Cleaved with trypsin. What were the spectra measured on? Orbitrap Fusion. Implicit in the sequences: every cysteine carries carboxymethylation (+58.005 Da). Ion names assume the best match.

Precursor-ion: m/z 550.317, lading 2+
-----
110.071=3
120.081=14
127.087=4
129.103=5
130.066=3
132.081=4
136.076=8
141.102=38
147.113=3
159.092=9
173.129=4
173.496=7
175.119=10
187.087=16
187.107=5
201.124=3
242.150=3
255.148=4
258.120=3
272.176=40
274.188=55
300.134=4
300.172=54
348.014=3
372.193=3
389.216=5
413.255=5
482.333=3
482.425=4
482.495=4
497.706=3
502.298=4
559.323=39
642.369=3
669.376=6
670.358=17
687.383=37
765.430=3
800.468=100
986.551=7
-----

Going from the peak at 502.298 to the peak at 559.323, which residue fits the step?
The residue mass of glycine (G) is 57.021, which matches the gap of 57.025.

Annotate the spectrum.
{"175.119": "y1+", "274.188": "y2+", "389.216": "y3+", "502.298": "y4+", "559.323": "y5+", "687.383": "y6+", "800.468": "y7+", "986.551": "y8+", "300.172": "b2+", "413.255": "b3+", "372.193": "y3-NH3+", "669.376": "y6-H2O+", "670.358": "y6-NH3+", "272.176": "a2+", "242.150": "int. LQ", "159.092": "W immonium"}

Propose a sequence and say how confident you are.
LWLQGIDVR (prob. 99%)

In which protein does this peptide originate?
Receptor-type tyrosine-protein phosphatase mu (PTPRM, P28827), residues 218 to 226.

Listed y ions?
y1, y2, y3, y4, y5, y6, y7 and y8.

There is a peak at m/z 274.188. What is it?
The ion y2+ accounts for m/z 274.188: the last 2 residues (VR), charge 1+.